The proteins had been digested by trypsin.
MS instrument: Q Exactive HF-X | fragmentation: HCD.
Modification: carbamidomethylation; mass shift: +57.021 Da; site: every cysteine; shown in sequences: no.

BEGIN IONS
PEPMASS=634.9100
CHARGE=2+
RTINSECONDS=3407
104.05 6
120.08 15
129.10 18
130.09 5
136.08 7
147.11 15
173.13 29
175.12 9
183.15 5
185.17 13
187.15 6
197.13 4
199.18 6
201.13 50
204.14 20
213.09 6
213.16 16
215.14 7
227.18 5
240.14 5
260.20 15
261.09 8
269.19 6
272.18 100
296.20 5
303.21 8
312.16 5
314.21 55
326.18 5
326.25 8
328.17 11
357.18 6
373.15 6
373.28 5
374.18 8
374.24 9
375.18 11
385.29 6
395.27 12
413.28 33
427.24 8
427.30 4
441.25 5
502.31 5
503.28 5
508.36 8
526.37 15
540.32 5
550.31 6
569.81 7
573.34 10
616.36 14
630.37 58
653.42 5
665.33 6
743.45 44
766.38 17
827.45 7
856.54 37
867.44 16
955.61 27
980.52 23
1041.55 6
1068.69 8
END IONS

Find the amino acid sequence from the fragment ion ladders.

For precursor m/z 634.9100 and charge 2+: neutral mass 1267.805 Da.

Starting from water plus a proton (19.018), the y series reads from the C-terminus:
y1 147.11: +128.09 = K
y2 204.14: +57.03 = G
y3 303.21: +99.07 = V
y4 374.24: +71.03 = A
y5 502.31: +128.07 = Q
y6 573.34: +71.03 = A
y7 630.37: +57.03 = G
y8 743.45: +113.08 = L/I
y9 856.54: +113.09 = L/I
y10 955.61: +99.07 = V
y11 1068.69: +113.08 = L/I
Whole peptide (MH+) minus the last y ion: 200.12 = a gap, perhaps L/I + S, or T + V

In the b series, reading runs from the N-terminus and begins at a proton (1.007):
b2 201.13: +200.12 = a gap, perhaps L/I + S, or T + V
b3 314.21: +113.08 = L/I
b4 413.28: +99.07 = V
b5 526.37: +113.09 = L/I

What the steps support is (200.12 Da)LVLLGAQAVGK; they leave the rest open. Any L could be I.

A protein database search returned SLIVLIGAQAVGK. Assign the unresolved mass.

- SL: calculated 200.116, observed 200.12
Total: 1267.786 Da calculated, 1267.805 Da from the precursor.

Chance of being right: 99%
Fragment annotation:
| m/z | ion |
|---|---|
| 630.37 | y7 |
| 314.21 | b3 |
| 201.13 | b2 |
| 743.45 | y8 |
| 856.54 | y9 |
| 413.28 | b4 |
| 173.13 | a2 |
| 955.61 | y10 |
| 204.14 | y2 |
| 129.10 | y1-H2O |
| 213.16 | int IV |
| 147.11 | y1 |
| 526.37 | b5 |
| 185.17 | int IV-CO |
| 395.27 | b4-H2O |
| 328.17 | int GAQA |
| 573.34 | y6 |
| 374.24 | y4 |
| 326.25 | int LIV |
| 1068.69 | y11 |
| 508.36 | b5-H2O |
| 303.21 | y3 |
| 199.18 | int LI-CO |
| 385.29 | a4 |
| 130.09 | y1-NH3 |
| 227.18 | int LI |
| 296.20 | b3-H2O |
| 502.31 | y5 |